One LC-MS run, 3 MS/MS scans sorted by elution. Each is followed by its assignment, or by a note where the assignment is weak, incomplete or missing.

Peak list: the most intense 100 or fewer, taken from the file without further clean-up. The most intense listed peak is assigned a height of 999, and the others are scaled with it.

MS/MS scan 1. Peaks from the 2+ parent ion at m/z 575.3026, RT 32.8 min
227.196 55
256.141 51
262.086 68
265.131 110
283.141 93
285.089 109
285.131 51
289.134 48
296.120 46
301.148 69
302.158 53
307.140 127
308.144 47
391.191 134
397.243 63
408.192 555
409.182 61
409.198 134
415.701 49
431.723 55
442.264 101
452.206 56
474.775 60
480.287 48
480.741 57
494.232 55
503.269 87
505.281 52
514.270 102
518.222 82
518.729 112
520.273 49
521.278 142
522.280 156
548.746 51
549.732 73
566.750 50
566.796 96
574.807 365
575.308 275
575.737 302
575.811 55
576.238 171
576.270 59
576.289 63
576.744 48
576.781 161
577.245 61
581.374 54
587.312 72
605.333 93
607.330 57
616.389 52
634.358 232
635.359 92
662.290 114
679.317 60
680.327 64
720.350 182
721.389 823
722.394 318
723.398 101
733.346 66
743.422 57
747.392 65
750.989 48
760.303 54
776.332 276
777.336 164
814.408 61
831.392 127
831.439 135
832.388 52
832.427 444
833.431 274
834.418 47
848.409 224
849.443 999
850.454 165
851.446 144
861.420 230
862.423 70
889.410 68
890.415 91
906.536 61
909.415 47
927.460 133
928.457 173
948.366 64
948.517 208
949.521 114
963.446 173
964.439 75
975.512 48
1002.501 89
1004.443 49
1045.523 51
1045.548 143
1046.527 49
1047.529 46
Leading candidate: NSVQSLITC(cam)K
Estimated confidence: 99%
Alternatives: nothing close
Modifications: carbamidomethylation on C9; Cleavages seen: 7 of 9
Assignments: 283.141: b3-H2O+, 289.134: y2-H2O+, 301.148: b3+, 307.140: y2+, 308.144: y2+ 13C, 408.192: y3+, 409.198: y3+ 13C, 442.264: internal-QSLI, 503.269: y4-H2O+, 521.278: y4+, 566.796: parent-NH3++, 634.358: y5+, 635.359: y5+ 13C, 721.389: y6+, 722.394: y6+ 13C, 723.398: y6+ 13C2, 831.439: y7-H2O+, 832.427: y7-NH3+, 833.431: y7-NH3+ 13C, 849.443: y7+, 948.517: y8+, 949.521: y8+ 13C

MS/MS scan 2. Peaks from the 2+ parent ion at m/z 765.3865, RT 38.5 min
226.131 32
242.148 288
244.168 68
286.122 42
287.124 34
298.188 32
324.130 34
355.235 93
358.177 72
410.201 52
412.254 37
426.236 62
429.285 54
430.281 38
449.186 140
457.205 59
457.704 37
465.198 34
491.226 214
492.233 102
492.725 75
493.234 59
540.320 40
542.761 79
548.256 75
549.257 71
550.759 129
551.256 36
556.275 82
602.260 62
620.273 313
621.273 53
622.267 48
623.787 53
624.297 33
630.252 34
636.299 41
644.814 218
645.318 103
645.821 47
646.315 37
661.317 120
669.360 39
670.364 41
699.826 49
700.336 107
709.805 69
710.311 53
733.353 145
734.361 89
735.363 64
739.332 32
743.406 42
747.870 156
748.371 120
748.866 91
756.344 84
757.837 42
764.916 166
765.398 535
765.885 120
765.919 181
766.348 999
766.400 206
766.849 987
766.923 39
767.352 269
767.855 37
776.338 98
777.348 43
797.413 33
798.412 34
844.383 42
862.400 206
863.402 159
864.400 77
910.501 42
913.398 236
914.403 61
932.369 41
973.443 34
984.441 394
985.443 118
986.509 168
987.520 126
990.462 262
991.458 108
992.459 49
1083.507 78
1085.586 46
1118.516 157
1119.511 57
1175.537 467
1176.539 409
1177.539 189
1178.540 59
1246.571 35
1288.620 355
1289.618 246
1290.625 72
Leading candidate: LQLGQQEIEC(cam)SPK
Estimated confidence: 65%
Alternatives: LQIGQQEIEC(cam)SPK (confidence 30%)
Assignments, assuming the first: 242.148: b2+, 244.168: y2+, 355.235: b3+, 358.177: y6-H2O++, 412.254: b4+, 491.226: y4+, 492.233: y4+ 13C, 493.234: y4+ 13C2, 540.320: b5+, 550.759: y9-H2O++, 551.256: y9-H2O++ 13C, 602.260: y5-H2O+, 620.273: y5+, 621.273: y5+ 13C, 636.299: y11-NH3++, 644.814: y11++, 645.318: y11++ 13C, 645.821: y11++ 13C2, 699.826: y12-H2O++, 700.336: y12-NH3++, 733.353: y6+, 734.361: y6+ 13C, 735.363: y6+ 13C2, 797.413: b7+, 798.412: b7+ 13C, 844.383: y7-H2O+, 862.400: y7+, 863.402: y7+ 13C, 864.400: y7+ 13C2, 910.501: b8+, 973.443: y8-NH3+, 990.462: y8+, 991.458: y8+ 13C, 992.459: y8+ 13C2, 1118.516: y9+, 1119.511: y9+ 13C, 1175.537: y10+, 1176.539: y10+ 13C, 1177.539: y10+ 13C2, 1178.540: y10+ 13C3, 1288.620: y11+, 1289.618: y11+ 13C, 1290.625: y11+ 13C2

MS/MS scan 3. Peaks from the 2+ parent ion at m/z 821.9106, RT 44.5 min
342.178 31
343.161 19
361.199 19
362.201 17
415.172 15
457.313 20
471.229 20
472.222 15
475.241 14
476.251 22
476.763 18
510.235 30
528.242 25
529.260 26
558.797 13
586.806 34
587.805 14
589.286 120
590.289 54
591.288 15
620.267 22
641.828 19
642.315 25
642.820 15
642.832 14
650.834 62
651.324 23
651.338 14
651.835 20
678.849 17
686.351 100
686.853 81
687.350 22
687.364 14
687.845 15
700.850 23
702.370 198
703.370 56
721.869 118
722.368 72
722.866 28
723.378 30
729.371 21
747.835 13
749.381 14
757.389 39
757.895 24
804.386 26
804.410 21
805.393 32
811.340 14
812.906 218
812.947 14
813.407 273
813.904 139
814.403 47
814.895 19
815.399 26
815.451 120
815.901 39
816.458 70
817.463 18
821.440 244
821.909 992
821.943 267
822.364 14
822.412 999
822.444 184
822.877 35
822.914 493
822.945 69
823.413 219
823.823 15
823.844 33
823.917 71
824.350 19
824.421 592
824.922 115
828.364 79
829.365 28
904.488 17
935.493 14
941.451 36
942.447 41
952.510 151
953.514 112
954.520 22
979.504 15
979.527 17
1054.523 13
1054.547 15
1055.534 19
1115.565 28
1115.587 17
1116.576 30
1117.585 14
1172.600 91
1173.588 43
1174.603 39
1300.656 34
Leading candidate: EAAAQGYHLLNNWR
Estimated confidence: 99%
Alternatives: nothing close
Modifications: none; Cleavages seen: 12 of 13
Assignments: 342.178: internal-LNN, 343.161: b4+, 361.199: y2+, 415.172: internal-NNW, 471.229: b9++, 475.241: y3+, 476.763: y7++, 510.235: b6-H2O+, 528.242: b6+, 586.806: y9++, 589.286: y4+, 590.289: y4+ 13C, 591.288: y4+ 13C2, 642.315: y10-NH3++, 642.820: y10-NH3++ 13C, 650.834: y10++, 651.338: y10++ 13C, 651.835: y10++ 13C2, 686.351: y11++, 686.853: y11++ 13C, 687.350: y11++ 13C2, 687.845: y11++ 13C3, 702.370: y5+, 703.370: y5+ 13C, 721.869: y12++, 722.368: y12++ 13C, 722.866: y12++ 13C2, 757.389: y13++, 757.895: y13++ 13C, 811.340: b8-NH3+, 812.906: parent-H2O++, 813.407: parent-H2O++ 13C, 813.904: parent-H2O++ 13C2, 814.403: parent-H2O++ 13C3, 815.451: y6+, 816.458: y6+ 13C, 817.463: y6+ 13C2, 821.909: parent++, 822.412: parent++ 13C, 822.914: parent++ 13C2, 823.413: parent++ 13C3, 828.364: b8+, 829.365: b8+ 13C, 935.493: y7-NH3+, 941.451: b9+, 942.447: b9+ 13C, 952.510: y7+, 953.514: y7+ 13C, 954.520: y7+ 13C2, 1115.587: y8+, 1172.600: y9+, 1300.656: y10+

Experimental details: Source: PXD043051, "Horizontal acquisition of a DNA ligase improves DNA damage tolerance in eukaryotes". The sample was sourced from Adineta vaga. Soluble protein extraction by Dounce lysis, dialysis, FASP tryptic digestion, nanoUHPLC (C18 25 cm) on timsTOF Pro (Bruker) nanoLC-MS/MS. Recorded for this sample: material: whole animal soluble protein extract. Digestion: trypsin. Spectra were acquired on timsTOF Pro.